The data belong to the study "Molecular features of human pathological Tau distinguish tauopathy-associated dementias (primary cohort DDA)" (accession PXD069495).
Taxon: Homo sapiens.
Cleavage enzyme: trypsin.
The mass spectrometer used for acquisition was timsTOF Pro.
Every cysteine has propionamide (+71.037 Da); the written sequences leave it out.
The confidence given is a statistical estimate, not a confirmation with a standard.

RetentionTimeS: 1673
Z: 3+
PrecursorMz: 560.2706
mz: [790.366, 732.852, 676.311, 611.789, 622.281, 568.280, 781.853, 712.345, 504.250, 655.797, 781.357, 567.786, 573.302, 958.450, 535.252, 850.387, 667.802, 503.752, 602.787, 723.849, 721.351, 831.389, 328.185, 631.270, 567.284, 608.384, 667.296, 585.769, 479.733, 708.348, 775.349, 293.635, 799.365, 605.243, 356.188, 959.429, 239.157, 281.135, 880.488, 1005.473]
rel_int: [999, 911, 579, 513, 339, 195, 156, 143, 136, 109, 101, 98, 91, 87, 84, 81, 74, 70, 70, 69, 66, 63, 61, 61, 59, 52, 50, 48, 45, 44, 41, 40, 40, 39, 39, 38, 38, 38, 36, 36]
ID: VDLESEREVSSSEGR 99%
Modified residues: none; Precursor mass error: +5.6 ppm; Matched intensity: 74%; Backbone bonds with an ion: 9 of 14; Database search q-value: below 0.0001; From protein: Ras-related protein Rap-2a (RAP2A, P10114); Position in protein: 118-132; Protein's organism: Homo sapiens; Measured neutral mass: 1677.790 Da; Stretches of unproven order: S5-E6, S11-R15
Interpreted peaks: 328.185 b3, 479.733 b8^2, 503.752 y9^2, 535.252 y5, 602.787 y11-H2O^2, 611.789 y11^2, 622.281 y6, 667.802 y12-NH3^2, 676.311 y12^2, 721.351 y7, 723.849 y13-H2O^2, 732.852 y13^2, 781.357 y14-H2O^2, 781.853 y14-NH3^2, 790.366 y14^2, 850.387 y8, 958.450 b8